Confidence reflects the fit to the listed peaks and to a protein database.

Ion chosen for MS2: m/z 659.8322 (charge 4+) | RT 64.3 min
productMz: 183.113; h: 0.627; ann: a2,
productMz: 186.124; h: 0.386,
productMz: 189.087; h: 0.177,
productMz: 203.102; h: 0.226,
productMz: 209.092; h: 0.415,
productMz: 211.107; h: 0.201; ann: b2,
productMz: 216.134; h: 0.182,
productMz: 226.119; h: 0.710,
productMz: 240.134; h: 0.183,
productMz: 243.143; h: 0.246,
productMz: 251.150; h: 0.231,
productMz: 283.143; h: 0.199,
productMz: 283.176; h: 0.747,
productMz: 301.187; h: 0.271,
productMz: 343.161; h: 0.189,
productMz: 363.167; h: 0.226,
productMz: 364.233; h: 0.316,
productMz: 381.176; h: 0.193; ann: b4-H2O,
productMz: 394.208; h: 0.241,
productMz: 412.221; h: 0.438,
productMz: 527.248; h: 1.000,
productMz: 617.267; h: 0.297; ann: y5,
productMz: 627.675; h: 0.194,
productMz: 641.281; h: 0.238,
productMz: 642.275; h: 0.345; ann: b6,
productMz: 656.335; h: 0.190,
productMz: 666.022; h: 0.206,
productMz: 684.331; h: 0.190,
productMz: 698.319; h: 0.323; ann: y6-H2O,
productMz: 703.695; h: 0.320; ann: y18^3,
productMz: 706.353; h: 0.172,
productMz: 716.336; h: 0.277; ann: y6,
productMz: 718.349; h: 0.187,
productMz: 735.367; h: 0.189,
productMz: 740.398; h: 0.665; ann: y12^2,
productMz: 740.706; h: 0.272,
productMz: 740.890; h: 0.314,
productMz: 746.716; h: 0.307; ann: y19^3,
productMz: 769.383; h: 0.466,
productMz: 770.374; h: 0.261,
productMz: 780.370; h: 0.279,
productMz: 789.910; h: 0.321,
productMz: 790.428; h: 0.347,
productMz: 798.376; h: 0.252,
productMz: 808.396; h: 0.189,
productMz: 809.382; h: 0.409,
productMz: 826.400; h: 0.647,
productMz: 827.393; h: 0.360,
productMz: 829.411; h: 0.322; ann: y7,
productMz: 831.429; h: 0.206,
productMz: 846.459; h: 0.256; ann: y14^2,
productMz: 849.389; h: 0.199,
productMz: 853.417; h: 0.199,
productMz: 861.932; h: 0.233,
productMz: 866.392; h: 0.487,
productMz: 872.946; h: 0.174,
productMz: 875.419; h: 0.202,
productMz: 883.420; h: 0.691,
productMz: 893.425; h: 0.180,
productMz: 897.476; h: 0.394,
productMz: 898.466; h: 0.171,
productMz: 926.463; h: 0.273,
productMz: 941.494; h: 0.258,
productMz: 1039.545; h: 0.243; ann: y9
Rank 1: (pyro)-QVSTENDSTLVHRFPLLVGHM(ox)EK
P(correct): 0.90
Molecular formula: C115H182N32O37S
Calculated monoisotopic mass: 2635.3064 Da
Mass error: -2.6 ppm
Explained intensity: 22%
Bond coverage: 10 of 22
Measured neutral mass: 2635.300 Da

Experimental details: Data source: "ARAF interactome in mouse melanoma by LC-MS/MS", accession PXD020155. Organism: Mus musculus. Conditions of this sample: strain: NRAS-mutated mouse melanoma cells; material: cultured melanoma cells; medium: HAM F-12 with 10% fetal bovine serum; extract: anti-ARAF immunoprecipitation, on-bead tryptic digest. The digestion used trypsin. Acquisition details: instrument Q Exactive HF-X, fragmentation HCD.